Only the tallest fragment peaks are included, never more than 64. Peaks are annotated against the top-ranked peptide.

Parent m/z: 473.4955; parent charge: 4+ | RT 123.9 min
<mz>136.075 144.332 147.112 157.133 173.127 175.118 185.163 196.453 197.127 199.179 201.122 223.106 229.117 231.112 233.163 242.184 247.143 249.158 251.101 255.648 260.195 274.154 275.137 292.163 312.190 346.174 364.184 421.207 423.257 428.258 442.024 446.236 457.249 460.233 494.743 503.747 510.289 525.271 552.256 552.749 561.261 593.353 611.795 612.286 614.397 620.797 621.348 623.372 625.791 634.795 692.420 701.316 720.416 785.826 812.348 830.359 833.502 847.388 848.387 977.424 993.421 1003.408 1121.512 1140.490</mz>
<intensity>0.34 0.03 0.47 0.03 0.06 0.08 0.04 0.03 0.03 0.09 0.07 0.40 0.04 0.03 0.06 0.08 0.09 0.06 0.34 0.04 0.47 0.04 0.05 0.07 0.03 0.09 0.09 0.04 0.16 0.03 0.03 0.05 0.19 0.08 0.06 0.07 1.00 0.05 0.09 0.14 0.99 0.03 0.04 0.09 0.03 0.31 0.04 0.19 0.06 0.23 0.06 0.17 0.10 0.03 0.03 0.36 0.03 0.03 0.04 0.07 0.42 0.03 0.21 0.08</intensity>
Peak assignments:
m/z 147.11: y1 +K
m/z 260.20: y2 +L
m/z 423.26: y3 +Y
m/z 510.29: y4 +S
m/z 255.65: y4^2
m/z 623.37: y5 +I
m/z 312.19: y5^2
m/z 292.16: b2 +KY
m/z 421.21: b3 +E
m/z 346.17: b6^2 +GGR
m/z 460.23: b8^2 +EV
m/z 503.75: b9^2 +S
m/z 1121.51: b10 +D
m/z 561.26: b10^2
m/z 634.80: b11^2 +F
m/z 242.18: y2-H2O
m/z 274.15: b2-H2O
m/z 275.14: b2-NH3
m/z 494.74: b9-H2O^2
m/z 552.26: b10-H2O^2
m/z 552.75: b10-NH3^2
m/z 625.79: b11-H2O^2
m/z 173.13: internal IS-CO
m/z 201.12: internal IS
m/z 223.11: internal SY-CO
m/z 229.12: internal EV
m/z 251.10: internal SY
m/z 364.18: internal ISY
m/z 136.08: Y immonium
Suggested sequence: KYEGGREVSDFISYLK, 99%
Modified residues: none | Theoretical neutral mass: 1889.9523 Da | Mass error: +0.3 ppm | Intensity explained: 67% | Cleavages seen: 11 of 15 | Protein: Protein disulfide-isomerase (PDIA3, A0A671XUZ4) | Position in protein: 459-474 | Order not fixed by the main ion series: K1-Y2, G4-R6, E7-V8

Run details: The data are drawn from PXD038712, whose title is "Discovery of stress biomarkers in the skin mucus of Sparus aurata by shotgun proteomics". The biological material was derived from Sparus aurata. Conditions of this sample: material: skin mucus; treatment: hypoxia. Digestion protease: trypsin. MS/MS acquired on Q Exactive.